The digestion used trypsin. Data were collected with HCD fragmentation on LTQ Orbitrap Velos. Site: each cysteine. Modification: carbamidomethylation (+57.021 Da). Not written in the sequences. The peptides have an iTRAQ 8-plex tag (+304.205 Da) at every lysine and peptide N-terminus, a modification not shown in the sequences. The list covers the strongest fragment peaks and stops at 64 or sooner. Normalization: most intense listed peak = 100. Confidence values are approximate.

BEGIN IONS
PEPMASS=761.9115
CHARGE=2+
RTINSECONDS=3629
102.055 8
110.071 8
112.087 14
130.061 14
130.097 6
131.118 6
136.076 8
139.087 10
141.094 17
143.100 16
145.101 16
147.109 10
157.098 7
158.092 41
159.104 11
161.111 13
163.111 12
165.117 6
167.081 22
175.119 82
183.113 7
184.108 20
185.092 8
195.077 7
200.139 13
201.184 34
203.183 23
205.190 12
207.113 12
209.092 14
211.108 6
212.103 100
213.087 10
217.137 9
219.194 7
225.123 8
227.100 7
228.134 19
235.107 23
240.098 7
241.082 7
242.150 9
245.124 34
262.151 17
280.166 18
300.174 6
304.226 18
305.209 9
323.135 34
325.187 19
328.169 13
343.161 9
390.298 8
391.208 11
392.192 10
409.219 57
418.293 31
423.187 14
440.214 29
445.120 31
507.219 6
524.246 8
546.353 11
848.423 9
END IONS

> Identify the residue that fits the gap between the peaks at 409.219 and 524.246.
Gap: 115.027 | Match: aspartate (D) | Residue mass: 115.027

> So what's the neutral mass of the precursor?
Mass (neutral) 1521.808 Da, computed as (m/z − 1.00728) × 2.

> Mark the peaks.
175.119 (y1), 409.219 (y3), 158.092 (y1-NH3), 245.124 (y2-NH3), 418.293 (b1), 440.214 (int(PNLD)), 325.187 (int(PNL)), 262.151 (y2), 112.087 (immonium R-NH3), 391.208 (y3-H2O), 546.353 (b2), 392.192 (y3-NH3), 848.423 (y7), 305.209 (tag ion), 343.161 (int(NLD)), 102.055 (immonium E), 524.246 (y4), 390.298 (a1), 507.219 (y4-NH3)

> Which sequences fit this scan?
LQEPNLDFSR
P(correct): 0.99